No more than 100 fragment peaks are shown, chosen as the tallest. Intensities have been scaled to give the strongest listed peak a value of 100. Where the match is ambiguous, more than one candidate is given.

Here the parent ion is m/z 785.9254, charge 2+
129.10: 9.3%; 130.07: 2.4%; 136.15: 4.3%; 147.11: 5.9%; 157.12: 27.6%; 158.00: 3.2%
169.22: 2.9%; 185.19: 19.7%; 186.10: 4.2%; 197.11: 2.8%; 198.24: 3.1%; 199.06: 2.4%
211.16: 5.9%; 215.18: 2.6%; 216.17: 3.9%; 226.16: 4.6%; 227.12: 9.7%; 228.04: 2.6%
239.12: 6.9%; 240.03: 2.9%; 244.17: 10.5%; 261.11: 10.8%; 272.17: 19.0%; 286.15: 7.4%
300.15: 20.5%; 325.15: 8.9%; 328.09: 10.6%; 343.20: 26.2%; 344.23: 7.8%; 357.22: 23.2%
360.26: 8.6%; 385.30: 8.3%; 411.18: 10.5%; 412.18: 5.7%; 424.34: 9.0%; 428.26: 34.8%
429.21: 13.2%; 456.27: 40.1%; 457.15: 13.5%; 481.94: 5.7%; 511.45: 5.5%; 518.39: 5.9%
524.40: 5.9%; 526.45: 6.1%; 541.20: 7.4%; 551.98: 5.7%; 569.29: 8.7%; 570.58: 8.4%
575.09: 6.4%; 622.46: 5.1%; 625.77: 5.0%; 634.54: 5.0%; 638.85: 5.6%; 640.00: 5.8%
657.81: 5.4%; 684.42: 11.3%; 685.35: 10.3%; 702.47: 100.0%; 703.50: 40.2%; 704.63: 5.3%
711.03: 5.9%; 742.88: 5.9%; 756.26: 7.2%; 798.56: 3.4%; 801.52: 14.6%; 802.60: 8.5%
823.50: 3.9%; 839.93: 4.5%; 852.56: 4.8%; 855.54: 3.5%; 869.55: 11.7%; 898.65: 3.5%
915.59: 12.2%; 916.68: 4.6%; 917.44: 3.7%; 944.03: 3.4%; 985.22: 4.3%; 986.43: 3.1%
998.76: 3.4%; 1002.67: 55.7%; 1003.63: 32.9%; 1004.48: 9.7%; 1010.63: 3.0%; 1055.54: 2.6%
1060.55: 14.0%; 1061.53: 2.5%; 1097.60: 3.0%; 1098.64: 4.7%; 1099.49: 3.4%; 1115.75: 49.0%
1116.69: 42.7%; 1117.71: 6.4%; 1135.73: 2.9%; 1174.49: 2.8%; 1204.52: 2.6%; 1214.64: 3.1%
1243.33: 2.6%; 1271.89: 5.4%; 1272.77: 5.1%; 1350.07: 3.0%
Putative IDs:
* ALDGVISNVPSGTVNK [near certain]
Chemical formula: C67H115N19O24 | Mass error: +0.0 ppm | Share of listed intensity explained: 66% | Bonds covered: 12 of 15 | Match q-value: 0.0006 | Stretches of unproven order: A1-L2, P10-S11, G12-T13
Peak labels: 129.10 is y1-H2O | 147.11 is y1 | 157.12 is a2 | 185.19 is b2 | 244.17 is y2-NH3 | 261.11 is y2 | 272.17 is a3 | 300.15 is b3 | 343.20 is y3-NH3 | 357.22 is b4 | 360.26 is y3 | 428.26 is a5 | 456.27 is b5 | 457.15 is b5 M+1 | 518.39 is y5 | 569.29 is b6 | 684.42 is y7-H2O | 702.47 is y7 | 703.50 is y7 M+1 | 801.52 is y8 | 802.60 is y8 M+1 | 852.56 is b9-NH3 | 869.55 is b9 | 915.59 is y9 | 916.68 is y9 M+1 | 1002.67 is y10 | 1003.63 is y10 M+1 | 1097.60 is y11-H2O | 1098.64 is y11-NH3 | 1099.49 is y11-NH3 M+1 | 1115.75 is y11 | 1116.69 is y11 M+1 | 1271.89 is y13 | 1272.77 is y13 M+1

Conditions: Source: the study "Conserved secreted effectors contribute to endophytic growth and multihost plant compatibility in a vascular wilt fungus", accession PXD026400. The sample is from Fusarium oxysporum f. sp. lycopersici 4287. The sample: strain: 4287; extract: secreted proteins, 3 kDa cutoff concentrate, in-gel trypsin digest. Proteins were cut into peptides with trypsin. Spectra from LTQ Orbitrap Elite. Fragments were measured at unit resolution, so match them within 0.5 m/z.